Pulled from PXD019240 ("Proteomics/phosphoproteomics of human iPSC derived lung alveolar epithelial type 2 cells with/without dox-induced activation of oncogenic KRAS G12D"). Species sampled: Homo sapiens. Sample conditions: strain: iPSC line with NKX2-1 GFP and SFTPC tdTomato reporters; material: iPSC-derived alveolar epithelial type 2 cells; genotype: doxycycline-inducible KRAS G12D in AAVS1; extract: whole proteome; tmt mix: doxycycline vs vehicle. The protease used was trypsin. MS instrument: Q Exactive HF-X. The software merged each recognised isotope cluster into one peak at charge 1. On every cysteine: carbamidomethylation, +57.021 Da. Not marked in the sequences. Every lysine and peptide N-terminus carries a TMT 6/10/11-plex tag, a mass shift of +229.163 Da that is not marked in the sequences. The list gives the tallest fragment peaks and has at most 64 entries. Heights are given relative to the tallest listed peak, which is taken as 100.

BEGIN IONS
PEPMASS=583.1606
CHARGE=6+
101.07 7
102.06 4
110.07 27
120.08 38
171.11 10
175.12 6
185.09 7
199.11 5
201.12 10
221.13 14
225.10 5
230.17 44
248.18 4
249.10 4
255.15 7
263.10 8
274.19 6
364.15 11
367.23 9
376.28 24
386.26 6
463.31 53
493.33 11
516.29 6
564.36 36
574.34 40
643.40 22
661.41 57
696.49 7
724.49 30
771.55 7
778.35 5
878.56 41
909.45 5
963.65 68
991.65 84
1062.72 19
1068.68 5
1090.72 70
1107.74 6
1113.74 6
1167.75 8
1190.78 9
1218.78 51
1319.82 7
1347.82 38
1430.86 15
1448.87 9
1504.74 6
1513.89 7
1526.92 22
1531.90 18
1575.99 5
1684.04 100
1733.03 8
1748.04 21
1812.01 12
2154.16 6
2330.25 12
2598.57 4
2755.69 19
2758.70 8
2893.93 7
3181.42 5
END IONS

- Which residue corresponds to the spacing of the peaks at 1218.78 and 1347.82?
  The two peaks differ by 129.04; this matches glutamate (E), residue mass 129.04.

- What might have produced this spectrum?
    HKPGIVQETTFDLGGDIHSGTALPTSK: high, 99%

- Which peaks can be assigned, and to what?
  991.65  b5
1090.72  b6
963.65  a5
661.41  y4
463.31  y2
1218.78  b7
230.17  intact tag
878.56  b4
120.08  imm F
1347.82  b8
564.36  y3
724.49  b2
110.07  imm H
376.28  y1
643.40  y4-H2O
1062.72  a6
1531.90  b10-H2O
1430.86  b9-H2O
1812.01  b12
364.15  int. TFD
171.11  int. GI
367.23  b1
1448.87  b9
1190.78  a7
263.10  int. FD
101.07  imm Q
696.49  a2
1319.82  a8
2154.16  b16
199.11  int. PT
225.10  int. HS
102.06  imm E

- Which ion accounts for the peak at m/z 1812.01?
  The signal at m/z 1812.01 is annotated b12: the first 12 residues (HKPGIVQETTFD), charge 1+.

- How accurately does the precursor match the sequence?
  The theoretical value, m/z 583.1604, yields a relative error of +0.4 ppm.

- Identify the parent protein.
  Afadin (AFDN, P55196), residues 524 to 550.